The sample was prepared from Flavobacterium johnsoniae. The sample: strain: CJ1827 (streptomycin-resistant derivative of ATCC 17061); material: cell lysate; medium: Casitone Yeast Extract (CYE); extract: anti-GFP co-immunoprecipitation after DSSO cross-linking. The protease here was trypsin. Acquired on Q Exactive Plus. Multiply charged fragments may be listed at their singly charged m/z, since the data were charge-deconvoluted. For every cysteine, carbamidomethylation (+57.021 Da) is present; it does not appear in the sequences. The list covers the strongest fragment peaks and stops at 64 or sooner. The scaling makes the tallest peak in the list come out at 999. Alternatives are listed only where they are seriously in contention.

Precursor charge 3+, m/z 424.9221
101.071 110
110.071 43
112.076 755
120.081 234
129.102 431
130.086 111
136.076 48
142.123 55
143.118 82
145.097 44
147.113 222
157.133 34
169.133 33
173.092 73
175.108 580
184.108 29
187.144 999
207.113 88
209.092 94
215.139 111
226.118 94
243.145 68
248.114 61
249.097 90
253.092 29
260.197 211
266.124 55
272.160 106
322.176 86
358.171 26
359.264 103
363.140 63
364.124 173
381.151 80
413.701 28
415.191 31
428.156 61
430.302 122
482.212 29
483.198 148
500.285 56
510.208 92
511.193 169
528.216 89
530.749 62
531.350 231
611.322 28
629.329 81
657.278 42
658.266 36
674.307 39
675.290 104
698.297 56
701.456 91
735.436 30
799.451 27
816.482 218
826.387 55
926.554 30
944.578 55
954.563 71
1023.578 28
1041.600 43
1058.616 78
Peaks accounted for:
147.11 y(1)
260.20 y(2)
359.26 y(3)
430.30 y(4)
531.35 y(5)
701.46 y(7)
816.48 y(8)
944.58 y(9)
1058.62 y(10)
215.14 b(2)
629.33 b(6)
129.10 y(1)-H2O
130.09 y(1)-NH3
799.45 y(8)-NH3
1041.60 y(10)-NH3
187.14 a(2)
272.16 internal GIT
358.17 internal NKN[+0.9840]
415.19 internal NKN[+0.9840]G
First choice: TINKN[+0.9840]GITAVLK [99%]
Modifications: deamidation on N5
Formula: C56H101N15O18
Theoretical neutral mass: 1271.7449 Da
Error: -0.3 ppm
Share of listed intensity explained: 43%
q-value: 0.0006
Protein: Large ribosomal subunit protein bL28 (rpmB, A5F9Z1)
Location: 58-69
Order not fixed by the main ion series: T1-I2